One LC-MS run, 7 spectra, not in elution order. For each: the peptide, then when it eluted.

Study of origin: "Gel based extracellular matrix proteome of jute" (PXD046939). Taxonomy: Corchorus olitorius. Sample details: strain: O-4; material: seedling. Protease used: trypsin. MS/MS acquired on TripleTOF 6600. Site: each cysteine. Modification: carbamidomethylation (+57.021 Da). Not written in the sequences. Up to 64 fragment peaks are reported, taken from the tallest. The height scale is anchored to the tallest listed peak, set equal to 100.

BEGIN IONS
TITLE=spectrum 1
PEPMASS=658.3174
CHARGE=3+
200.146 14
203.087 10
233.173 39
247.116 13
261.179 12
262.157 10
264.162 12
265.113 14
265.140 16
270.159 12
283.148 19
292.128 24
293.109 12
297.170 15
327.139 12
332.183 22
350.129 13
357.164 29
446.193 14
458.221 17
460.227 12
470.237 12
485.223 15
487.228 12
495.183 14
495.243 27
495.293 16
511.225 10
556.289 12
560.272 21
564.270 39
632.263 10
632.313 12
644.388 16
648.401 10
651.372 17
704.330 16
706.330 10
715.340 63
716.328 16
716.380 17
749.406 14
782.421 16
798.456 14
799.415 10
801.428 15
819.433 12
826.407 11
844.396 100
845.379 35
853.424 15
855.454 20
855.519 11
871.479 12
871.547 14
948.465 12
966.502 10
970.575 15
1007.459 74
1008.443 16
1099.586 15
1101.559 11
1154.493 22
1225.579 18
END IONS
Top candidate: LFTSDIAAFYEGYYANK, confident, 99%
Assignments:
m/z 233.173: a2
m/z 332.183: y3
m/z 495.243: y4
m/z 511.225: int(AFYE)
m/z 564.270: b5
m/z 715.340: y6
m/z 801.428: b8-H2O
m/z 819.433: b8
m/z 826.407: y7-H2O
m/z 844.396: y7
m/z 948.465: b9-H2O
m/z 966.502: b9
m/z 1007.459: y8
m/z 1154.493: y9
m/z 1225.579: y10
Eluted at 39.7 min

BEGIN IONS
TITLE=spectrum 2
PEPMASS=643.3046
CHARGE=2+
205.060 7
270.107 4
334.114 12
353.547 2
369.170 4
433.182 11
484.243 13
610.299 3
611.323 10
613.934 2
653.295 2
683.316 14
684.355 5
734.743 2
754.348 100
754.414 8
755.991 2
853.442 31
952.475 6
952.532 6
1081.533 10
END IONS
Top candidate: GM(ox)EVVAAQSYSK, confident, 99%
Assignments:
m/z 205.060: b2
m/z 270.107: b3-CH4SO
m/z 334.114: b3
m/z 369.170: y7-NH3(2+)
m/z 433.182: b4
m/z 484.243: y4
m/z 683.316: y6
m/z 754.348: y7
m/z 853.442: y8
m/z 952.532: y9
m/z 1081.533: y10
Eluted at 23.4 min

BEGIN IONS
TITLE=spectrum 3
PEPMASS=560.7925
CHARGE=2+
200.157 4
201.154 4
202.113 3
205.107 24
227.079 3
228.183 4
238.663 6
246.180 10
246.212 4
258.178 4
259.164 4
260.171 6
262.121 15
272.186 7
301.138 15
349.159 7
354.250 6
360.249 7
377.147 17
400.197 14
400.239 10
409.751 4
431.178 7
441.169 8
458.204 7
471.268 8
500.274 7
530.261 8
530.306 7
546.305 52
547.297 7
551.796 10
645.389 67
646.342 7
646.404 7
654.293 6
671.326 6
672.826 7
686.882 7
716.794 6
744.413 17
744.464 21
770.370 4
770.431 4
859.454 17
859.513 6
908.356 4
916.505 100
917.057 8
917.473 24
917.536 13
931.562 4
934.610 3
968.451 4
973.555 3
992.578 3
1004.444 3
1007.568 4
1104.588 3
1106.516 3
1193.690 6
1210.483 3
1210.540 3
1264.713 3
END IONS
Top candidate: GFGDVVWNVK, confident, 99%
Assignments:
m/z 246.180: y2
m/z 262.121: b3
m/z 349.159: a4
m/z 377.147: b4
m/z 400.197: int(VWN)
m/z 458.204: b5-H2O
m/z 546.305: y4
m/z 551.796: parent-H2O(2+)
m/z 645.389: y5
m/z 744.464: y6
m/z 859.454: y7
m/z 916.505: y8
Eluted at 37.6 min

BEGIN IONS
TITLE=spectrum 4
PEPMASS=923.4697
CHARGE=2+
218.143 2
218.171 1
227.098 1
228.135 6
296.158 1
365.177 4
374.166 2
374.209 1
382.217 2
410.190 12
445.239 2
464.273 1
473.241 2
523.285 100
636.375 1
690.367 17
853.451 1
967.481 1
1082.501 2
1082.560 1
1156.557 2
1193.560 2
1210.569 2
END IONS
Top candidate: (pyro)-QALNLLQDNYPEFVAK, confident, 99%
Assignments:
m/z 218.143: y2
m/z 227.098: int(PE)
m/z 228.135: int(LN)
m/z 296.158: b3
m/z 374.166: int(PEF)
m/z 410.190: b4
m/z 464.273: y4
m/z 473.241: int(PEFV)
m/z 523.285: b5
m/z 636.375: b6
m/z 690.367: y6
m/z 853.451: y7
m/z 967.481: y8
m/z 1082.501: y9
m/z 1156.557: b10
m/z 1193.560: y10-NH3
m/z 1210.569: y10
Eluted at 40.0 min

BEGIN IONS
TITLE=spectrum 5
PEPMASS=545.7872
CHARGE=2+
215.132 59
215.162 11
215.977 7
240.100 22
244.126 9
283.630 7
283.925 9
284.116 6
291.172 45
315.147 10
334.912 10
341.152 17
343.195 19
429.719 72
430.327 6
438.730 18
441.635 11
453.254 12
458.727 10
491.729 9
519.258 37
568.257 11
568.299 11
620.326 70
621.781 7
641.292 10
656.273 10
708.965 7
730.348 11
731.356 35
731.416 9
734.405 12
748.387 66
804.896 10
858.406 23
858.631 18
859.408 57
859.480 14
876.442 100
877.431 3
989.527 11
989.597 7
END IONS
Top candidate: TLQQTLDSGK, confident, 99%
Assignments:
m/z 215.132: b2
m/z 291.172: y3
m/z 343.195: b3
m/z 429.719: y8-H2O(2+)
m/z 438.730: y8(2+)
m/z 453.254: b4-H2O
m/z 519.258: y5
m/z 620.326: y6
m/z 730.348: y7-H2O
m/z 731.356: y7-NH3
m/z 748.387: y7
m/z 858.406: y8-H2O
m/z 859.408: y8-NH3
m/z 876.442: y8
m/z 877.431: y8 M+1
m/z 989.527: y9
Eluted at 25.4 min

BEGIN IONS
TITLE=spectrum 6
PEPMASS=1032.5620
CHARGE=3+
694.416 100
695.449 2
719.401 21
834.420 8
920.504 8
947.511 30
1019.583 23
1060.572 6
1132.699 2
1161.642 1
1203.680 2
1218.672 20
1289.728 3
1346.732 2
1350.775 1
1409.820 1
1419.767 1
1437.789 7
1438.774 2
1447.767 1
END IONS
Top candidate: VRIPIDPEVIAFSPNTGAGTIIDSGTVVTR, confident, 99%
Assignments:
m/z 694.416: b6
m/z 719.401: y7
m/z 834.420: y8
m/z 920.504: b8
m/z 947.511: y9
m/z 1019.583: b9
m/z 1060.572: y10
m/z 1132.699: b10
m/z 1161.642: y11
m/z 1203.680: b11
m/z 1218.672: y12
m/z 1289.728: y13
m/z 1346.732: y14
m/z 1350.775: b12
m/z 1409.820: a13
m/z 1419.767: b13-H2O
m/z 1437.789: b13
m/z 1438.774: b13 M+1
m/z 1447.767: y15
Eluted at 39.0 min

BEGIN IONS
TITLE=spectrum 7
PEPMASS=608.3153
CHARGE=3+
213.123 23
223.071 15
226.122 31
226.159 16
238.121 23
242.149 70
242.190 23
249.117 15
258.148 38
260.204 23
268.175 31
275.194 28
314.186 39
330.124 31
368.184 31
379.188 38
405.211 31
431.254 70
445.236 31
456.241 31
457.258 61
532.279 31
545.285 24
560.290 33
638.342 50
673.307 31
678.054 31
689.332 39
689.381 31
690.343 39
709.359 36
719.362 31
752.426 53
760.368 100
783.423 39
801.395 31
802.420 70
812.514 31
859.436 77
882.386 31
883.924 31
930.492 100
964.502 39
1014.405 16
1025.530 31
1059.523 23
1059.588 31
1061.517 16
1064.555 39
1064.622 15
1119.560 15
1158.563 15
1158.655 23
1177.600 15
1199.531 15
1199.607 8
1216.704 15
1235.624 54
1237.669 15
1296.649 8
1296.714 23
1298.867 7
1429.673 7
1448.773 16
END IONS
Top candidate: SAVQAAHVEAVAEEVQGK, confident, 99%
Assignments:
m/z 242.149: int(AVA)
m/z 258.148: b3
m/z 330.124: int(AEE)
m/z 368.184: b4-H2O
m/z 431.254: y4
m/z 457.258: b5
m/z 532.279: b11(2+)
m/z 560.290: y5
m/z 689.332: y6
m/z 719.362: y14(2+)
m/z 760.368: y7
m/z 783.423: y15(2+)
m/z 801.395: b16-H2O(2+)
m/z 859.436: y8
m/z 930.492: y9
m/z 964.502: b10
m/z 1059.523: y10
m/z 1158.563: y11
Eluted at 32.6 min